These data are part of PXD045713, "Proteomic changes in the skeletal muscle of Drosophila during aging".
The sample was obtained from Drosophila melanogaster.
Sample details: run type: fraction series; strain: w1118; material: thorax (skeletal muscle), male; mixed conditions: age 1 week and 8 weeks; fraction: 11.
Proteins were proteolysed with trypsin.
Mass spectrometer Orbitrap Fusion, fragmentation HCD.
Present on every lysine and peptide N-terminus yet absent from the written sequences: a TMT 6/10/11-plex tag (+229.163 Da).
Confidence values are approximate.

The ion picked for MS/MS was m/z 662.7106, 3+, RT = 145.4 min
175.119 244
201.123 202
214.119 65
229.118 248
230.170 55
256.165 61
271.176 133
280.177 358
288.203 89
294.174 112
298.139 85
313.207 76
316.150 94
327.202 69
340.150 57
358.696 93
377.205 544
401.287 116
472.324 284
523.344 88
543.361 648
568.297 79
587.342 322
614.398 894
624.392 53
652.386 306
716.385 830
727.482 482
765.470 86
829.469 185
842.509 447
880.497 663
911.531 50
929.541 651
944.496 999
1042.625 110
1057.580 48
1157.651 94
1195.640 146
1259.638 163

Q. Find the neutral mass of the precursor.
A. From (m/z − 1.00728) × 3 we get 1985.110 Da.

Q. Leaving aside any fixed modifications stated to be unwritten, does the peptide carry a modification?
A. Yes: oxidation on M1.

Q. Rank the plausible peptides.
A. M(ox)PLELDLSDLAAAILR
Probability: 99%
Also possible: none

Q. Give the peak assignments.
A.
- 175.119: y1
- 288.203: y2
- 401.287: y3
- 472.324: y4
- 543.361: y5
- 614.398: y6
- 727.482: y7
- 842.509: y8
- 929.541: y9
- 1042.625: y10
- 1157.651: y11
- 377.205: b1
- 587.342: b3
- 716.385: b4
- 829.469: b5
- 944.496: b6
- 1057.580: b7
- 1259.638: b9
- 271.176: y2-NH3
- 911.531: y9-H2O
- 523.344: b3-CH4SO
- 652.386: b4-CH4SO
- 765.470: b5-CH4SO
- 880.497: b6-CH4SO
- 1195.640: b9-CH4SO
- 201.123: int. LS
- 214.119: int. AAA
- 229.118: int. LD
- 256.165: int. LAA
- 298.139: int. DLS-H2O
- 316.150: int. DLS
- 327.202: int. LAAA
- 568.297: int. PLELD
- 230.170: cleaved tag

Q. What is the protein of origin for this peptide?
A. Msr-110, isoform C (Msr-110, Q8IQ63), residues 178 to 193 (other genes whose proteins hold it: 1).

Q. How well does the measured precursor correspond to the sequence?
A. With a calculated m/z of 662.7096, the error comes to +1.5 ppm.

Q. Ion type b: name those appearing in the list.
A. b1, b3, b4, b5, b6, b7 and b9.